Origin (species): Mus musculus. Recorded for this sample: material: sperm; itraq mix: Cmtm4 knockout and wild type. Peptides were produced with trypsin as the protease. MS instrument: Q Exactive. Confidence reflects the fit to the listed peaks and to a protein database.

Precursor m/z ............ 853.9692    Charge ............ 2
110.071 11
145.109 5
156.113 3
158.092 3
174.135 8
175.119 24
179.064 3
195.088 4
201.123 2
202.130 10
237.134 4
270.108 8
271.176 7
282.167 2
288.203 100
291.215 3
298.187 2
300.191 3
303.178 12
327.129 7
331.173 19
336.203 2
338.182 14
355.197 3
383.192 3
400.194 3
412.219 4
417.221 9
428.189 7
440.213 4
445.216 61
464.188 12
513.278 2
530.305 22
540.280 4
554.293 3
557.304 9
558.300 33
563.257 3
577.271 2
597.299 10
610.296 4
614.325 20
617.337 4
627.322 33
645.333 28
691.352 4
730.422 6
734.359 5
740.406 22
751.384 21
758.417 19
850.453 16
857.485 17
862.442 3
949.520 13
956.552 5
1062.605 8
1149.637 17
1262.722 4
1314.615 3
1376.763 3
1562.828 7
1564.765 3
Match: [+144.1021]-GENLSLVVHGPGDIR
Estimated confidence: almost certain, 99%
PTMs: an iTRAQ 4-plex tag on the N-terminus; Molecular formula: C71[13C]3H123N22[15N]O23; Monoisotopic mass: 1705.9233 Da; Error: +0.3 ppm; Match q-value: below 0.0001; Neutral mass: 1705.924 Da
Annotation: 288.203 = y2, 445.216 = b3, 627.322 = b5-H2O, 558.300 = b4, 645.333 = b5, 175.119 = y1, 530.305 = a4, 740.406 = b6-H2O, 751.384 = y7, 614.325 = y6, 331.173 = b2, 758.417 = b6, 857.485 = b7, 1149.637 = y11, 850.453 = y8, 949.520 = y9, 303.178 = a2, 110.071 = imm H, 597.299 = y6-NH3, 202.130 = b1, 417.221 = a3, 557.304 = y5, 174.135 = a1, 270.108 = internal PGD, 1062.605 = y10, 327.129 = internal GPGD, 428.189 = b3-NH3, 271.176 = y2-NH3, 730.422 = a6, 956.552 = b8, 734.359 = y7-NH3, 145.109 = cleaved tag, 195.088 = internal HG, 237.134 = internal VH, 617.337 = a5, 1262.722 = y12, 158.092 = y1-NH3, 300.191 = internal SLV, 1376.763 = y13, 383.192 = internal PGDI, 201.123 = internal LS, 336.203 = internal VVH